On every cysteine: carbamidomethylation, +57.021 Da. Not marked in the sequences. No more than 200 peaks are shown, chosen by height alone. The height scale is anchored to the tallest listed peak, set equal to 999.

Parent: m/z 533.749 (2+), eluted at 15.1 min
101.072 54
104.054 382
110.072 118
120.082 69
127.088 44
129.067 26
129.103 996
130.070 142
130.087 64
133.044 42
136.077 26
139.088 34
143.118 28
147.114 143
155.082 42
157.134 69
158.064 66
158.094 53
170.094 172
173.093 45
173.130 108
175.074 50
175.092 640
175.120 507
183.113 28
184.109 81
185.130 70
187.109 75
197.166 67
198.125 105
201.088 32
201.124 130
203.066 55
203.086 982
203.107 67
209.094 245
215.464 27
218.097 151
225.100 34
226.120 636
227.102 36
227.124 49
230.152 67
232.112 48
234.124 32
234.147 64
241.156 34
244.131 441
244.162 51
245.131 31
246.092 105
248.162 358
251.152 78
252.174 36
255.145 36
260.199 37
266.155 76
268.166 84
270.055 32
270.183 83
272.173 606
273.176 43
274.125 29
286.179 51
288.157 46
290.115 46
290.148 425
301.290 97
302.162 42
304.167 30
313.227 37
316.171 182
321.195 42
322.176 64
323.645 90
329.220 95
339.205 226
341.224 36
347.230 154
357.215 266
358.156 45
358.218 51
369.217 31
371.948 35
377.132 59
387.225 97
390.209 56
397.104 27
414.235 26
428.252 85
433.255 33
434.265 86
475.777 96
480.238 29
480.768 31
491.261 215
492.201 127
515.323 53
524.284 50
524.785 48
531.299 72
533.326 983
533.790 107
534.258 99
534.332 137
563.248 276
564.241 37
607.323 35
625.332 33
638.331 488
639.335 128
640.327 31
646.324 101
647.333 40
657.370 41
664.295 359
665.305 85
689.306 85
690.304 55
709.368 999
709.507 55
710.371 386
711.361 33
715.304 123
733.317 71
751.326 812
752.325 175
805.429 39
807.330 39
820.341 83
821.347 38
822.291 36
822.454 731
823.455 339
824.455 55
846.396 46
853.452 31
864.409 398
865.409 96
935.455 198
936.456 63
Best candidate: MALSTASDDR
Match confidence: 99%
Elemental formula: C41H71N13O18S | Theoretical neutral mass: 1065.4761 Da | Intensity explained: 29% | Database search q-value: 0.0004 | Stretches of unproven order: S7-D8
Marked peaks: {"104.054": "imm. M", "158.094": "y1-NH3", "175.092": "a2", "175.120": "y1", "203.086": "b2", "290.148": "y2", "316.171": "b3", "323.645": "y6-H2O^2+", "492.201": "y4", "563.248": "y5", "664.295": "y6", "665.305": "y6 iso1", "733.317": "y7-H2O", "751.326": "y7", "752.325": "y7 iso1", "846.396": "y8-H2O", "864.409": "y8", "865.409": "y8 iso1", "935.455": "y9", "936.456": "y9 iso1"}
Apparently also in the isolation window: DKLAFTQSR, charge 2, m/z 533.29; its peaks: b2 244.131, b3 357.215, y3 390.209, b4 428.252, y4 491.261, y5 638.331, y6 709.368, y7 822.454

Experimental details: The sample was sourced from Homo sapiens. Sample details: material: explant culture medium; clinical group: normal (Collins grade 0-1); treatment: mechanical injury + TNF-alpha/IL-6/sIL-6R; dose: 60% strain impact; 25 ng/mL TNF-alpha + 50 ng/mL IL-6 + 250 ng/mL sIL-6R; time: pooled medium days 3-21; medium: low-glucose phenol red-free DMEM. Protein digestion was performed with trypsin. Instrument = Q Exactive HF-X; fragmentation = HCD.